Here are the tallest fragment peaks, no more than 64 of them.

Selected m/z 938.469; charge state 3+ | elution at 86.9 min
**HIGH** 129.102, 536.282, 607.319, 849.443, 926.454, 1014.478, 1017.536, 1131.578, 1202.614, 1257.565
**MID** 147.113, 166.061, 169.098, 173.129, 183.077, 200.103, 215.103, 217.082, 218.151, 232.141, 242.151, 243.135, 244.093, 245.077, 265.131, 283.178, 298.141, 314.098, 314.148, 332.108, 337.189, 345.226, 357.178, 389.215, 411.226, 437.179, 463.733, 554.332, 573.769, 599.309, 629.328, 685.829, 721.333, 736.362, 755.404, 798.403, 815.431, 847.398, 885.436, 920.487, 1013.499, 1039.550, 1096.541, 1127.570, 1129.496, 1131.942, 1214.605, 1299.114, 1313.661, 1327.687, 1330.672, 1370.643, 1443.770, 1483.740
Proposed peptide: DQ[Deamidated]SPGKGTLEDQIIQANPALEAFGNAK (prob. 99%)
PTMs: deamidation on Q2 | Molecular formula: C121H193N33O44 | Taxon: Homo sapiens | Measured neutral mass: 2812.385 Da
Fragment ions:
147.113 y_1
218.151 y_2
389.215 y_4
536.282 y_5
607.319 y_6
736.362 y_7
849.443 y_8
920.487 y_9
1017.536 y_10
1131.578 y_11
1202.614 y_12
1330.672 y_13
1443.770 y_14
245.077 b_2
332.108 b_3
885.436 b_9
1014.478 b_10
1129.496 b_11
1257.565 b_12
1370.643 b_13
685.829 b_13 2+
1483.740 b_14
129.102 y_1-H2O
1313.661 y_13-NH3
314.098 b_3-H2O
217.082 a_2
169.098 PA internal
200.103 QA internal
242.151 QI internal
243.135 LE internal
244.093 DQ internal
283.178 PGK internal
314.148 QAN internal
357.178 DQI internal
411.226 PALE internal
554.332 PGKGTL internal
629.328 PALEAF internal

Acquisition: The sample was obtained from Homo sapiens. Enzyme used for proteolysis: trypsin. Method used for fragmentation: HCD.